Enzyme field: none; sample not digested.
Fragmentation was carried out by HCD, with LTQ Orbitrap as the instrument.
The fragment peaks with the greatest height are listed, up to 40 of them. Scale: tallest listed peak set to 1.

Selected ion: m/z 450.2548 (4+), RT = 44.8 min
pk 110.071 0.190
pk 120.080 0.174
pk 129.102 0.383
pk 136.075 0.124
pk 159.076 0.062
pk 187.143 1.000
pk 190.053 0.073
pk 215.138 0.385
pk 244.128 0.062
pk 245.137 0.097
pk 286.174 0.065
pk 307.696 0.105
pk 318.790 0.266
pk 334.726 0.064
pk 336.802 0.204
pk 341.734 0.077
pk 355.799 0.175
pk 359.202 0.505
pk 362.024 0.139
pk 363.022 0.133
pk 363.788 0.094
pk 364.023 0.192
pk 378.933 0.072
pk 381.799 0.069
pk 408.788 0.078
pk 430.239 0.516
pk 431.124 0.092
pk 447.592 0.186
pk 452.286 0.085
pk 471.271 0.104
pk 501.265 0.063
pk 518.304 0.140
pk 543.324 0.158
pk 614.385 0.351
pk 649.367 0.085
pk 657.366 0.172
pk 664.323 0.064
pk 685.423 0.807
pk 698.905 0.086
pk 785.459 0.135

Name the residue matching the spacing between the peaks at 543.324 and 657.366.
The residue matching the gap of 114.042 is asparagine (N), residue mass 114.043.

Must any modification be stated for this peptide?
Negative.

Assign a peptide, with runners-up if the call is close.
  TGDKVYVHLKNLASRP	confident, 99%

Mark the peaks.
359.20 y3+, 430.24 y4+, 543.32 y5+, 657.37 y6+, 785.46 y7+, 518.30 y9++, 649.37 y11++, 698.91 y12++, 159.08 b2+, 501.27 b5+, 664.32 b6+, 110.07 imm. H, 136.08 imm. Y

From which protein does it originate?
Ceruloplasmin (CP, P00450), residues 101 to 116.

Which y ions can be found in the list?
y3, y4, y5, y6, y7, y9, y11 and y12.

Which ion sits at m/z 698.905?
What appears at m/z 698.905 is y12++, namely the last 12 residues (VYVHLKNLASRP), charge 2+.

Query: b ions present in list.
b2, b5 and b6.